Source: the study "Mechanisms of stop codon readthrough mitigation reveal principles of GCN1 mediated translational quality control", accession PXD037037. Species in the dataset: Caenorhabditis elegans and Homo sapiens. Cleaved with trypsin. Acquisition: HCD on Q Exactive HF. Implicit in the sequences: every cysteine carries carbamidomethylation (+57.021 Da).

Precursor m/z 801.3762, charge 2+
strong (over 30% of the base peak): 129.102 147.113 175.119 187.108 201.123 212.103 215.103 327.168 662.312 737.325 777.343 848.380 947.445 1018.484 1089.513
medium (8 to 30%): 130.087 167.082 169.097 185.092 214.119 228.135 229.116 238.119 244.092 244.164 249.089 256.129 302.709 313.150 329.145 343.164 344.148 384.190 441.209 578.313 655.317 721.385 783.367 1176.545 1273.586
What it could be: {"DVNPSAAVAN(deam)GQNSEK": "99%"}
Modified residues: deamidation on N10
Share of listed intensity explained: 71%
Bonds covered: 10 of 15
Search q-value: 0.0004
Protein match: rRNA biogenesis protein RRP5 (let-716, Q18038)
Protein positions: 584-599
Species: Caenorhabditis elegans
Measured neutral mass: 1600.738 Da
Order not fixed by the main ion series: D1-V2, G11-E15
Interpreted peaks: 187.108 = a2; 848.380 = y8; 147.113 = y1; 777.343 = y7; 662.312 = y6; 215.103 = b2; 129.102 = y1-H2O; 947.445 = y9; 327.168 = internal-PSAA; 1018.484 = y10; 212.103 = internal-NP; 1089.513 = y11; 1273.586 = y13; 130.087 = y1-NH3; 256.129 = internal-PSA; 185.092 = internal-PS; 1176.545 = y12; 329.145 = b3; 244.092 = internal-AN(deam)G; 655.317 = b7; 214.119 = internal-VN; 238.119 = internal-PSA-H2O; 167.082 = internal-PS-H2O; 343.164 = internal-VAN(deam)G